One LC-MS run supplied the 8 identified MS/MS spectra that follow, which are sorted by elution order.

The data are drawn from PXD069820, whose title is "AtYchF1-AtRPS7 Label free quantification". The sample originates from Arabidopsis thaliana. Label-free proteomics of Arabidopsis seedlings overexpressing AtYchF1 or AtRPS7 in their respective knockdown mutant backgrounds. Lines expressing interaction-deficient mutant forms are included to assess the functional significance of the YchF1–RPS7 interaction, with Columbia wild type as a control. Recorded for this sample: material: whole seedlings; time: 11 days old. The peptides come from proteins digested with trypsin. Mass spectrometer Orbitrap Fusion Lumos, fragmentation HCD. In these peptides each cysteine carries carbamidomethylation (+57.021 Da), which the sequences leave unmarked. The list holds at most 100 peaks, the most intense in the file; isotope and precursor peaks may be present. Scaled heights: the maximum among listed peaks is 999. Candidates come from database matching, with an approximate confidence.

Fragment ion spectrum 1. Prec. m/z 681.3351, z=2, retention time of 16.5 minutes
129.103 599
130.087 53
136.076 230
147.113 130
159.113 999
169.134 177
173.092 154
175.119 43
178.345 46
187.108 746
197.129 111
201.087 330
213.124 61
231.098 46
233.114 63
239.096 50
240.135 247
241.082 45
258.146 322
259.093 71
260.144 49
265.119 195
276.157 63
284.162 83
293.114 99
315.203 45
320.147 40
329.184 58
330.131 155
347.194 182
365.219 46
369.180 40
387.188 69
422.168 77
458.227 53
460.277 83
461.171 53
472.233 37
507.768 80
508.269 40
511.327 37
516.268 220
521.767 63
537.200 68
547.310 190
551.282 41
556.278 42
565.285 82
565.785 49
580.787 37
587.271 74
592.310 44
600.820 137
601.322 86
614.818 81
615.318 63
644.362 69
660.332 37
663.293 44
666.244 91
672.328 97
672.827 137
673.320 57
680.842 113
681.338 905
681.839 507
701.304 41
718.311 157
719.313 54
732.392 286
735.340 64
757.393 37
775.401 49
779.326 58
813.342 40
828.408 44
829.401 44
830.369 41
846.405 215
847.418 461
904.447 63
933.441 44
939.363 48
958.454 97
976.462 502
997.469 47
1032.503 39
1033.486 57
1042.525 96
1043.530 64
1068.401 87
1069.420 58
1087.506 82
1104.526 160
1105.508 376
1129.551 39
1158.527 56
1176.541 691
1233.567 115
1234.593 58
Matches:
1. KEAEEMKPVSVD (confident, 99%)
Modified residues: none
Bonds covered: 11 of 11
Order not shown by the fragments: none
Identified fragments: 233.11: y2, 240.14: b2-H2O, 258.15: b2, 284.16: PVS internal, 320.15: y3, 329.18: b3, 330.13: EAE internal, 458.23: b4, 461.17: AEEM internal, 472.23: b8(2+), 516.27: y5, 521.77: b9(2+), 556.28: b10-H2O(2+), 565.29: b10(2+), 565.79: b10(2+) 13C, 587.27: b5, 614.82: b11(2+), 615.32: b11(2+) 13C, 644.36: y6, 672.33: prec-H2O(2+), 672.83: prec-NH3(2+), 681.34: prec(2+), 681.84: prec(2+) 13C, 718.31: b6, 719.31: b6 13C, 757.39: y7-H2O, 775.40: y7, 846.41: b7, 904.45: y8, 1033.49: y9, 1042.53: b9, 1043.53: b9 13C, 1087.51: y10-NH3, 1104.53: y10, 1129.55: b10, 1233.57: y11

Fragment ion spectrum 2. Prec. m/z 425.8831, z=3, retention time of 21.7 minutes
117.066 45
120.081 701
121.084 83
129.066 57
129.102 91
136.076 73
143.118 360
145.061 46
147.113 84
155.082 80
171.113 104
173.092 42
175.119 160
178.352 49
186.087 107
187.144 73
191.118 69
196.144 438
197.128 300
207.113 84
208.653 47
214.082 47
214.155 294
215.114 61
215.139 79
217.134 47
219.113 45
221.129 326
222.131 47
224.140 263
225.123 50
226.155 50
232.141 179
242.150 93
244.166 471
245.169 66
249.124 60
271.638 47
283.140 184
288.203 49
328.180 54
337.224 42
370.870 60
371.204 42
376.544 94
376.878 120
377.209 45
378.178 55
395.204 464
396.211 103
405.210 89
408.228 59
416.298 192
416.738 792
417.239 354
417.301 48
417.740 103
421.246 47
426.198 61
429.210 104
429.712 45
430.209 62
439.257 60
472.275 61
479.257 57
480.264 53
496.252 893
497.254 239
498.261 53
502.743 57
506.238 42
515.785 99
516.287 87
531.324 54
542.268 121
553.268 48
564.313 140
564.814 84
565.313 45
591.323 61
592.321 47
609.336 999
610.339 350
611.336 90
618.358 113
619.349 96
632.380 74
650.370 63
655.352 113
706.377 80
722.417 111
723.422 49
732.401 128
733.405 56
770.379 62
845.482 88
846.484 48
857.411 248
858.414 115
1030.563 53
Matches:
1. AVTFSDLHTER (confident, 99%)
Modified residues: none
Bonds covered: 8 of 10
Order not shown by the fragments: A1-V2, T9-E10
Identified fragments: 120.08: imm F, 121.08: imm F 13C, 143.12: a2, 171.11: b2, 175.12: y1, 244.17: a3, 245.17: a3 13C, 271.64: y4(2+), 328.18: y5(2+), 405.21: y3, 429.21: y7(2+), 429.71: y7(2+) 13C, 502.74: y8(2+), 542.27: y4, 553.27: y9(2+), 655.35: y5, 770.38: y6, 857.41: y7, 858.41: y7 13C
Probable second peptide in the scan: FPGQLNSDLRK (3+), giving 147.11: y1, 416.30: y3, 430.21: b4, 531.32: y4, 618.36: y5, 732.40: y6, 845.48: y7, 1030.56: y9

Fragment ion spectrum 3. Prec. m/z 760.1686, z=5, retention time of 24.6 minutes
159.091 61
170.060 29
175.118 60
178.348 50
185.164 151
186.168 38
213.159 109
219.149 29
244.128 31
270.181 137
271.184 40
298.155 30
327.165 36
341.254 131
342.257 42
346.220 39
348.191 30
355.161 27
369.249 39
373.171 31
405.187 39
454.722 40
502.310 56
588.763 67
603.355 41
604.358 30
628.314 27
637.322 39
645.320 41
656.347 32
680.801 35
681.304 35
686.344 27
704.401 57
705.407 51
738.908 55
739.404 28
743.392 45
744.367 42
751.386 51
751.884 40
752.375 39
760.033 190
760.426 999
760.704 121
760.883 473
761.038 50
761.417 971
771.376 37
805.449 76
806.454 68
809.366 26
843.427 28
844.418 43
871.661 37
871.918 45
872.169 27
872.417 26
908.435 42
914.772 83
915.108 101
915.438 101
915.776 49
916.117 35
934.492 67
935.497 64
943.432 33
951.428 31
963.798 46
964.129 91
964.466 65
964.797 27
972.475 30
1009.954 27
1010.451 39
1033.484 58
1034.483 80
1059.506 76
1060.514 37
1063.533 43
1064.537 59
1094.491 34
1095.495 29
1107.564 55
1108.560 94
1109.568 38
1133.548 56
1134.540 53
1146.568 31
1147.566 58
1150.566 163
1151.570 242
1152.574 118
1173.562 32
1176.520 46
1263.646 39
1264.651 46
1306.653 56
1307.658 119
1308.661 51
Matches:
1. WKNENHVFPDAIGHHIQNVTVHEGEHDSHGSIR (fairly confident, 90%)
Modified residues: none
Bonds covered: 11 of 32
Order not shown by the fragments: W1-H6, P9-I12, G13-I16, Q17-V21, H22-E23, G24-E25, S28-I32
Identified fragments: 159.09: imm W, 175.12: y1, 298.16: b2-NH3, 405.19: b6(2+), 454.72: b7(2+), 656.35: y6, 680.80: y12(2+), 681.30: y12(2+) 13C, 771.38: y7, 809.37: b6, 908.44: b7, 914.77: y25(3+), 915.11: y25(3+) 13C, 915.44: y25(3+) 13C2, 915.78: y25(3+) 13C3, 951.43: y17(2+), 963.80: b25(3+), 964.13: b25(3+) 13C, 964.47: b25(3+) 13C2, 964.80: b25(3+) 13C3, 1094.49: y10, 1095.50: y10 13C, 1173.56: y21(2+)
Probable second peptide in the scan: VFTLSEVSQHSSAK (2+), giving 348.19: b3, 744.37: y7, 843.43: y8, 972.48: y9, 1059.51: y10

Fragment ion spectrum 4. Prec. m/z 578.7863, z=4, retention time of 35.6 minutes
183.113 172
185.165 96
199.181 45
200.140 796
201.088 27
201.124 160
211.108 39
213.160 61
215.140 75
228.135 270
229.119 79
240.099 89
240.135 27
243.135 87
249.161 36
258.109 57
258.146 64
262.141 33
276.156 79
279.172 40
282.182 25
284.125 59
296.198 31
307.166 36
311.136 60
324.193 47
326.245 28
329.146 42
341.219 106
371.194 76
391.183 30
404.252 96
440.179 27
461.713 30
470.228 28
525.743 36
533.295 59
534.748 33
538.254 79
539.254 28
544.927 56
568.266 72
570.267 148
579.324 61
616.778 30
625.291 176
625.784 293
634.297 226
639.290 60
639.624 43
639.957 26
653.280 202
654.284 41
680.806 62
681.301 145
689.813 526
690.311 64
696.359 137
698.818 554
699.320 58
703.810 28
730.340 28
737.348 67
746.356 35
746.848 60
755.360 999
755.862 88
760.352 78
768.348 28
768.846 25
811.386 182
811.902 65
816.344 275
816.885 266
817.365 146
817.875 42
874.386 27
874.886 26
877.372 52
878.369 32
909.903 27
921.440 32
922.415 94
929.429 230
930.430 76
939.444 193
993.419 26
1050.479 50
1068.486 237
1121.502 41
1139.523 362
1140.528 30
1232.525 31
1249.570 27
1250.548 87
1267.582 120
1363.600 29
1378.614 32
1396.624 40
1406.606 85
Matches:
1. VILAPADPSDEAQHWYKDEK (fairly confident, 90%)
Modified residues: none
Bonds covered: 8 of 19
Order not shown by the fragments: V1-I2, D7-P8, S9-K17, E19-K20
Identified fragments: 185.17: a2, 213.16: b2, 258.15: y2-H2O, 276.16: y2, 326.25: b3, 391.18: y3, 639.29: y16(3+), 639.62: y16(3+) 13C, 639.96: y16(3+) 13C2, 768.35: y12(2+), 768.85: y12(2+) 13C, 874.39: y14(2+), 874.89: y14(2+) 13C, 909.90: y15(2+)
Probable second peptide in the scan: NLIEQAEQDYEKEK (3+), giving 228.14: b2, 341.22: b3, 404.25: y3, 533.30: y4, 696.36: y5, 811.39: y6, 939.44: y7, 1068.49: y8, 1139.52: y9, 1267.58: y10, 1396.62: y11

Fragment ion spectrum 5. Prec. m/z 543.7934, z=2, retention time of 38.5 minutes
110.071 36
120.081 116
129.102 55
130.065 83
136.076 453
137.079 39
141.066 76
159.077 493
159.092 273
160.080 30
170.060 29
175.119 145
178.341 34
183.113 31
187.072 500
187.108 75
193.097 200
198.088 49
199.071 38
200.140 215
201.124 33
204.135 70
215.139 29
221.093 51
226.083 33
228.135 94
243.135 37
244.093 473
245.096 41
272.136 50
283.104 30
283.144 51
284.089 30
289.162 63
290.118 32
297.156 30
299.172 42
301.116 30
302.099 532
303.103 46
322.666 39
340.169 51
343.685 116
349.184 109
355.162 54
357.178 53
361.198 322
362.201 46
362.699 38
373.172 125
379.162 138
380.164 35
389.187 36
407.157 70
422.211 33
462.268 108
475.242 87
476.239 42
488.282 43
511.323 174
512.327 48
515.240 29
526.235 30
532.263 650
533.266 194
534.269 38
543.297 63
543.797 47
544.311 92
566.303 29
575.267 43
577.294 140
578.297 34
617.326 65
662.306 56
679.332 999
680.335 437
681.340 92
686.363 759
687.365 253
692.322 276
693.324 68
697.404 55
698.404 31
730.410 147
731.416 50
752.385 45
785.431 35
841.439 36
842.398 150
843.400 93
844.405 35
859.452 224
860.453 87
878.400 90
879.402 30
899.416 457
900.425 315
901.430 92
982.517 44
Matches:
1. NLELEDVVR (fairly confident, 90%)
Modified residues: none
Bonds covered: 5 of 8
Order not shown by the fragments: N1-L2, D6-V8
Identified fragments: 175.12: y1, 200.14: a2, 228.14: b2, 357.18: b3, 488.28: y4, 543.80: prec(2+), 617.33: y5, 730.41: y6, 731.42: y6 13C, 841.44: y7-H2O, 859.45: y7, 860.45: y7 13C
Probable second peptide in the scan: DAGYFGWNR (2+), giving 187.07: b2, 244.09: b3, 289.16: y2, 407.16: b4, 475.24: y3, 532.26: y4, 679.33: y5, 842.40: y6, 899.42: y7

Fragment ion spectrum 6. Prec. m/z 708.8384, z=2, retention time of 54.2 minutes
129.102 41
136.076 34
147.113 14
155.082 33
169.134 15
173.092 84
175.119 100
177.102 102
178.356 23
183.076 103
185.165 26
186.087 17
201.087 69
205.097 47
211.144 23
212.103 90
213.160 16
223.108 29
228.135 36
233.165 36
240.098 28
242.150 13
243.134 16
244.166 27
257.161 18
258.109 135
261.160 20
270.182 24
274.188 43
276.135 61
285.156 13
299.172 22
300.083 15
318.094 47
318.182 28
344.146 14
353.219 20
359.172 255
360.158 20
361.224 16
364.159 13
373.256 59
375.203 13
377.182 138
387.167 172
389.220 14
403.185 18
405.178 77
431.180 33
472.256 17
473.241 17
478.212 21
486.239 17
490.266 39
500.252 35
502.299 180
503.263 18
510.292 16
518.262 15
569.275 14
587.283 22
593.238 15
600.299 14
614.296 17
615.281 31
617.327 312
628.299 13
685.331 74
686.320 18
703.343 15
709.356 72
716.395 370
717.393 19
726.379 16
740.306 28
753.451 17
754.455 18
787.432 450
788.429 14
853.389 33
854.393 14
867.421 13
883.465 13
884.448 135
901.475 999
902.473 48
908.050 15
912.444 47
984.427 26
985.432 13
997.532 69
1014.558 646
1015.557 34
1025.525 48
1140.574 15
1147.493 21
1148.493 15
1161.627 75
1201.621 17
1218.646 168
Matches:
1. GVIYMLFDNCGK (fairly confident, 90%)
Modified residues: only the fixed ones
Bonds covered: 7 of 11
Order not shown by the fragments: G1-I3, N9-G11
Identified fragments: 129.10: a2, 136.08: imm Y, 147.11: y1, 270.18: b3, 478.21: y4, 593.24: y5, 740.31: y6, 853.39: y7, 854.39: y7 13C, 984.43: y8, 985.43: y8 13C, 1147.49: y9, 1148.49: y9 13C

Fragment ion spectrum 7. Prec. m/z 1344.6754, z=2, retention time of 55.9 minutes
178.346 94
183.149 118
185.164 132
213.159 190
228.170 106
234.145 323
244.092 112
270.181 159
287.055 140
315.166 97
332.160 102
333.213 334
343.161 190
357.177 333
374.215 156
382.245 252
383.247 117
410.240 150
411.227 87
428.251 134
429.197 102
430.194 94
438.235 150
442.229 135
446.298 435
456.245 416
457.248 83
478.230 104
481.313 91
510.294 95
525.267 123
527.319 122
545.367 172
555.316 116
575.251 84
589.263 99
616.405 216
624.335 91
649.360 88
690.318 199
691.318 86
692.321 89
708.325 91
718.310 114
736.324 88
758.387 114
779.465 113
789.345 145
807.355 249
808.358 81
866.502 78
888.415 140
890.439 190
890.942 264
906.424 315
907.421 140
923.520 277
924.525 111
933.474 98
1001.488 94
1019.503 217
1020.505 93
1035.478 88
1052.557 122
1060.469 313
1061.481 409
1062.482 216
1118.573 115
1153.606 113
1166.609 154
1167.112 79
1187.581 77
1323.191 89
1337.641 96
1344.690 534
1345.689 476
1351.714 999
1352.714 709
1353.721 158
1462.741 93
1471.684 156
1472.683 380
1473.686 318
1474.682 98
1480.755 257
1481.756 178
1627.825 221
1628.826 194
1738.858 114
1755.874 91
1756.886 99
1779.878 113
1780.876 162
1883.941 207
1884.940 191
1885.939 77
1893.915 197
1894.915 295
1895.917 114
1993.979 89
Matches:
1. VLGADVSYGAQFEPTTEGSYAVIVSK (confident, 99%)
Modified residues: none
Bonds covered: 19 of 25
Order not shown by the fragments: V1-L2, A4-D5, S7-Y8, G9-A10, P14-T15, S25-K26
Identified fragments: 185.16: a2, 213.16: b2, 234.15: y2, 244.09: GAD internal, 270.18: b3, 333.21: y3, 343.16: GADV internal, 357.18: LGAD internal, 428.25: a5, 429.20: EPTT internal, 438.24: b5-H2O, 446.30: y4, 456.25: b5, 457.25: b5 13C, 527.32: a6, 545.37: y5, 555.32: b6, 616.41: y6, 624.34: b7-H2O, 779.47: y7, 866.50: y8, 923.52: y9, 924.53: y9 13C, 933.47: b10, 1052.56: y10, 1153.61: y11, 1337.64: b13, 1351.71: y13, 1352.71: y13 13C, 1353.72: y13 13C2, 1462.74: y14-H2O, 1480.76: y14, 1481.76: y14 13C, 1627.83: y15, 1628.83: y15 13C, 1738.86: y16-NH3, 1755.87: y16, 1756.89: y16 13C, 1883.94: y18, 1884.94: y18 13C, 1885.94: y18 13C2

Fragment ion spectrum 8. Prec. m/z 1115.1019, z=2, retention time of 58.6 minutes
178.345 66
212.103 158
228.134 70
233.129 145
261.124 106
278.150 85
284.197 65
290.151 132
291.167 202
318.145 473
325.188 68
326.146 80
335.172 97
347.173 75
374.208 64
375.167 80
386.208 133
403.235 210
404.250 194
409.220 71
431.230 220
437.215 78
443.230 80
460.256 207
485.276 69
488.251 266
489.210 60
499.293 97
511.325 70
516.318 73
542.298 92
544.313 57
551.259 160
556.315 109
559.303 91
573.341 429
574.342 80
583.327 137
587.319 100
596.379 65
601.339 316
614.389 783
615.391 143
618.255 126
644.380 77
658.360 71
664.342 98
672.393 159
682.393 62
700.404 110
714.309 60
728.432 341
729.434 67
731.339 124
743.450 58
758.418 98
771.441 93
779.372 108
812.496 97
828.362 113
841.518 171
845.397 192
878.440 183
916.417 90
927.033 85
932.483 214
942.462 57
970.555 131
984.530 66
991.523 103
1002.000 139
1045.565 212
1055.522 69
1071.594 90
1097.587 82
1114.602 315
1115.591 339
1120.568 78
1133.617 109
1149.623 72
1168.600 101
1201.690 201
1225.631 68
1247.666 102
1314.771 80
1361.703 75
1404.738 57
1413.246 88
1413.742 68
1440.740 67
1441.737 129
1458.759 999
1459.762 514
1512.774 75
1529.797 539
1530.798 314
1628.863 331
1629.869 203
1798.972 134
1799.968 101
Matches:
1. GPYLGIVAPNNYELNPLLGSK (confident, 99%)
Modified residues: none
Bonds covered: 15 of 20
Order not shown by the fragments: G1-Y3, P16-L17, G19-K21
Identified fragments: 212.10: PN internal, 228.13: LN internal, 233.13: PY-CO internal, 261.12: PY internal, 284.20: LGI internal, 290.15: a3, 291.17: y3, 318.15: b3, 325.19: LNP internal, 326.15: PNN internal, 374.21: PYL internal, 403.24: a4, 404.25: y4, 431.23: b4, 460.26: a5, 488.25: b5, 489.21: PNNY internal, 544.31: PYLGI internal, 573.34: a6, 574.34: a6 13C, 583.33: b6-H2O, 596.38: y6-H2O, 601.34: b6, 614.39: y6, 615.39: y6 13C, 618.26: PNNYE internal, 682.39: b7-H2O, 700.40: b7, 728.43: y7, 729.43: y7 13C, 731.34: PNNYEL internal, 743.45: a8, 771.44: b8, 841.52: y8, 970.56: y9, 1133.62: y10, 1247.67: y11, 1361.70: y12, 1440.74: y13-H2O, 1441.74: y13-NH3, 1458.76: y13, 1459.76: y13 13C, 1512.77: y14-NH3, 1529.80: y14, 1530.80: y14 13C, 1628.86: y15, 1629.87: y15 13C, 1798.97: y17, 1799.97: y17 13C